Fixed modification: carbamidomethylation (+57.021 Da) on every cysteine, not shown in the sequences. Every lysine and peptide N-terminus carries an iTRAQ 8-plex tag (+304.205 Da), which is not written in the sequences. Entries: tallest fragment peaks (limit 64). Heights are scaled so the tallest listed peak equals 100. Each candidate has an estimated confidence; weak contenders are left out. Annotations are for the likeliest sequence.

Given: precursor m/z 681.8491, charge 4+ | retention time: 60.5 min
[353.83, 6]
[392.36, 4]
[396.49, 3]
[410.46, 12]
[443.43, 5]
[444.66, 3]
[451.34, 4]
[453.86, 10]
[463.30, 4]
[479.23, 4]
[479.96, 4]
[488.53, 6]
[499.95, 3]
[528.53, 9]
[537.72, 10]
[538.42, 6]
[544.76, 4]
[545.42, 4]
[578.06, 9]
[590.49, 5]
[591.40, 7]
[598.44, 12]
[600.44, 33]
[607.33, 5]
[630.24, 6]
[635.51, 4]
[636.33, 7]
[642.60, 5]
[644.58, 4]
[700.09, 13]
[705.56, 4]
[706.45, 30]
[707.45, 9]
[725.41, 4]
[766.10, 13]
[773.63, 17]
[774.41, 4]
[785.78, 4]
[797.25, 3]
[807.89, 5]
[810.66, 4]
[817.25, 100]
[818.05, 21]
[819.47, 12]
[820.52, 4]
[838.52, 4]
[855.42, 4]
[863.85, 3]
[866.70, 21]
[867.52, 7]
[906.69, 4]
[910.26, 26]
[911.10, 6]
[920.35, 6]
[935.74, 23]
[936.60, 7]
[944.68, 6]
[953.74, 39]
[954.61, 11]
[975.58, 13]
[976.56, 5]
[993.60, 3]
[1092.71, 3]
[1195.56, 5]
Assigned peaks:
* 392.36 = b1
* 410.46 = b5 2+
* 453.86 = b6 2+
* 463.30 = b2
* 528.53 = y9 2+
* 578.06 = y10 2+ or y15 3+
* 591.40 = b3
* 642.60 = y11 2+
* 700.09 = y12 2+
* 706.45 = b4
* 707.45 = b4 isotope
* 773.63 = y13 2+
* 817.25 = y14 2+
* 819.47 = b5
* 820.52 = b5 isotope
* 866.70 = y15 2+
* 906.69 = b6
* 910.26 = y16 2+
* 953.74 = y17 2+
* 975.58 = b7-H2O
* 993.60 = b7
* 1092.71 = b8
Putative peptide: SAQDLSSVSM(+15.99)DEVGIPLRNTER 99%
Elemental formula: C105[13C]7H190N33[15N]O42S
Calculated monoisotopic mass: 2723.3703 Da
Share of listed intensity explained: 55%
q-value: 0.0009
Precursor neutral mass: 2723.367 Da

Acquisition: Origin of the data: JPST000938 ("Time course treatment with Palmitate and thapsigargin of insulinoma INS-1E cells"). The sample derives from Rattus rattus. Sample details: material: INS-1E insulinoma cells; strain: INS-1E. The peptides come from proteins digested with trypsin. MS/MS on LTQ Orbitrap Velos, fragmentation by CID. MS2 resolution: low (0.5 m/z tolerance).